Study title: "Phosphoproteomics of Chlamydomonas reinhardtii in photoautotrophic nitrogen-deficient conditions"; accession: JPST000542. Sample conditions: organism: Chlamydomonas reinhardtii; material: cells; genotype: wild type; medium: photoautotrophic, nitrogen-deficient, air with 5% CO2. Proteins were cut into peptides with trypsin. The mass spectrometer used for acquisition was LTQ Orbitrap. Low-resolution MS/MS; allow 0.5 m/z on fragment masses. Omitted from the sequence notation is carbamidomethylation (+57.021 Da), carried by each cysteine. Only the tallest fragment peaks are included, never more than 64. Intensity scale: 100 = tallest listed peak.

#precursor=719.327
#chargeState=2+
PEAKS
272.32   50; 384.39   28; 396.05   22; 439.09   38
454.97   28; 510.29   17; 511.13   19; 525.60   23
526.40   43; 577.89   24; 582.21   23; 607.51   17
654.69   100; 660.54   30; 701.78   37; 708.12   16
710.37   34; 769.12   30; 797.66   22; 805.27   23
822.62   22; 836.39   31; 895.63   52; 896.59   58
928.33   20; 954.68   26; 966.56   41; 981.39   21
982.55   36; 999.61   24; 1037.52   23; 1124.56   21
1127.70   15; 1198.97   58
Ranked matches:
1) ANGASAAGASGLAS[Phospho]PR 0.99
Modifications: phosphorylation on S14
Elemental formula: C54H93N20O24P
Intensity explained: 48%
Bond coverage: 7 of 15
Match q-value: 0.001
Peak identities:
  895.63 y9
  272.32 y2
  526.40 b7-NH3
  966.56 y10
  439.09 y3
  982.55 b13-NH3
  710.37 precursor-H2O²⁺
  384.39 b5-NH3
  577.89 y14-H3PO4²⁺
  999.61 b13
  1037.52 y11
  582.21 b8-H2O or y6-H3PO4
  797.66 y9-H3PO4 or b11-H2O
  1124.56 y12
  981.39 b13-H2O
  928.33 b12
  510.29 y4